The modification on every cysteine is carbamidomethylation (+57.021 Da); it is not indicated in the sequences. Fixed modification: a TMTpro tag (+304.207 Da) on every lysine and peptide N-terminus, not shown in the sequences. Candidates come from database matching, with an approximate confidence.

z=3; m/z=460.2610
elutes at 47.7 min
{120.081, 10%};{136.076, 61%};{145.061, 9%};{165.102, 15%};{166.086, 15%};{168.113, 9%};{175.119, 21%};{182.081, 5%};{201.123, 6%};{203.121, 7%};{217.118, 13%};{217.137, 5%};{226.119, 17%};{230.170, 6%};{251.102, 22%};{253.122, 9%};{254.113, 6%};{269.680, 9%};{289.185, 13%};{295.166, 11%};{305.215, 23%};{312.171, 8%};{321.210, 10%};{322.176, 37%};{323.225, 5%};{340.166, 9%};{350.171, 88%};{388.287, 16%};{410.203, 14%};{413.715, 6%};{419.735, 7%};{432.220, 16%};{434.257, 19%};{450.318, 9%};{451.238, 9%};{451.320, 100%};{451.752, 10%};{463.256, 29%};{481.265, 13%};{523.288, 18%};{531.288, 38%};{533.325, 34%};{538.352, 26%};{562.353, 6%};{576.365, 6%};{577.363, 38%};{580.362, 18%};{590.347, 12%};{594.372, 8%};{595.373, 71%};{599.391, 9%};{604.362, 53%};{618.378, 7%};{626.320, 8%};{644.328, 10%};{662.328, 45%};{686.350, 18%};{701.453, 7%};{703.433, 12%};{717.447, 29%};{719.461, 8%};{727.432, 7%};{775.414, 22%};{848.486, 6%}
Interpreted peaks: {"y1 +R": 175.119, "y3 +QE": 432.220, "y4 +V": 531.288, "y5 +M": 662.328, "y6 +L": 775.414, "b1 +E": 434.257, "b2 +V": 533.325, "b3 +A": 604.362, "b4 +L": 717.447, "b5 +M": 848.486, "a3": 576.365, "cleaved tag": 305.215}
Top hit: EVALMVQER, probability 99%
Modified residues: only the fixed ones | Formula: C53[13C]7H104N14[15N]2O18S | Precursor error: +0.1 ppm | Matched intensity: 26% | Species: Mus musculus | Order not shown by the fragments: Q7-E8

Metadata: The sample was sourced from Mus musculus. Sample details: extract: streptavidin-enriched biotinylated proteins; fraction: fraction 4. The proteins were cleaved with trypsin. The peptide ions were fragmented by HCD.